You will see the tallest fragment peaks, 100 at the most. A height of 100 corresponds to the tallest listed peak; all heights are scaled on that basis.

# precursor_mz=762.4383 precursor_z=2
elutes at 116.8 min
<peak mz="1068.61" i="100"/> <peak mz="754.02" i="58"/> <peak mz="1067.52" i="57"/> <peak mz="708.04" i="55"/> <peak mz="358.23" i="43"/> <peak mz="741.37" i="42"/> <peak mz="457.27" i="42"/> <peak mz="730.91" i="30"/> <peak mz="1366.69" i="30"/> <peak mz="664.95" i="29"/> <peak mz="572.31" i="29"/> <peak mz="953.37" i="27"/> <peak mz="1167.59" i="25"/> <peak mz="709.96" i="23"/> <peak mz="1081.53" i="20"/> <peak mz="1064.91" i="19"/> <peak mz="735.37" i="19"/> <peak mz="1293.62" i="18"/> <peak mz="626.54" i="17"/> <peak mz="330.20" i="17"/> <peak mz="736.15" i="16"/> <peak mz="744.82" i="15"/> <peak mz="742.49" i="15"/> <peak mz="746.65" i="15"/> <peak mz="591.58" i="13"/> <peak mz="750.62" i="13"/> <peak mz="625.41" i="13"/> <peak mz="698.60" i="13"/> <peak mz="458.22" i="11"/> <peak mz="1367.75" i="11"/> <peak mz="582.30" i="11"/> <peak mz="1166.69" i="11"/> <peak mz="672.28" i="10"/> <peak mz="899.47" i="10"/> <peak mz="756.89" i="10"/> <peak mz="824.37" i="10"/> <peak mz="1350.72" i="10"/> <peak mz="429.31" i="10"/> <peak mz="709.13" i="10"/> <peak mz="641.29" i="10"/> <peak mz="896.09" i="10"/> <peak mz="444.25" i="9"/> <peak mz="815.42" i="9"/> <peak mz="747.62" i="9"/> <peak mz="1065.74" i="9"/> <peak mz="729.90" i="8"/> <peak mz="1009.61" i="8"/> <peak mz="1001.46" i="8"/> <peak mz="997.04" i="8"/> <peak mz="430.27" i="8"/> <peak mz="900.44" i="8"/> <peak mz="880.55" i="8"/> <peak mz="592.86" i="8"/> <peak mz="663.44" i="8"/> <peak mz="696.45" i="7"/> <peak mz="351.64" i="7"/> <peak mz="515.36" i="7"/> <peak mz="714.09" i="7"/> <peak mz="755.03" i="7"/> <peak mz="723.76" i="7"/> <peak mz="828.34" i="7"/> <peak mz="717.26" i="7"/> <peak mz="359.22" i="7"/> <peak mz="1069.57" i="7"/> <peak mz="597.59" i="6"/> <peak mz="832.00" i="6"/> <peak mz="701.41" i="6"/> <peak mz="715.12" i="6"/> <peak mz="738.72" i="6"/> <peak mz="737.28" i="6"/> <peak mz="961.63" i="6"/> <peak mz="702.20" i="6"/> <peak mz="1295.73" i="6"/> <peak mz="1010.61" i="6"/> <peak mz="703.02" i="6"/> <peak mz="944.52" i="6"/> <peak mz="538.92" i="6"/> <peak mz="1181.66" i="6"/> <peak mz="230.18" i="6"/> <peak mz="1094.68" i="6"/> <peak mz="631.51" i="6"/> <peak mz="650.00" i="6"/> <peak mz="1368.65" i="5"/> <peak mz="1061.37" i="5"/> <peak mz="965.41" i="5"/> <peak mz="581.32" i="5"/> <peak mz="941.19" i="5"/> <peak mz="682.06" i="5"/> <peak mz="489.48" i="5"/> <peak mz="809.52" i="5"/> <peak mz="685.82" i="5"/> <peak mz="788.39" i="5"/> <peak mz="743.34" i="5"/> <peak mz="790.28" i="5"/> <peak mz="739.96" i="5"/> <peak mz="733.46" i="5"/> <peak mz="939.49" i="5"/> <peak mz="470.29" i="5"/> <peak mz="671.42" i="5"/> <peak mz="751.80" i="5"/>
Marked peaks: y10 = 1067.52; b1 = 358.23; b2 = 457.27; a1 = 330.20; b4 = 625.41; b2 iso1 = 458.22; y11 = 1166.69; y8 = 899.47; a2 = 429.31; b8 = 1009.61; b7 = 880.55; y4 = 515.36; b1 iso1 = 359.22; b8 iso1 = 1010.61
Call: [TMT6plex]-QVPAPASEVQIR
Probability correct: 0.98
Mods: a TMT 6/10/11-plex tag on the N-terminus
Precursor mass error: -3.3 ppm
Intensity explained: 19%
Bond coverage: 5 of 11
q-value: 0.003
From protein: BRISC and BRCA1-A complex member 1 (Babam1, Q5XIJ6)
Residues: 79-90

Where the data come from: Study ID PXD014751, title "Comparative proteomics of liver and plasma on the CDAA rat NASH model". The biological source of the sample is Rattus norvegicus. The sample: strain: Han Wistar (RjHan:WI); time: 12 weeks on diet; diet: CDAA and CSAA animals mixed in one TMT plex. Protease: trypsin. Peptides were fragmented with CID and the spectra were recorded on Orbitrap Fusion Lumos. Fragment m/z values are accurate only to about 0.5.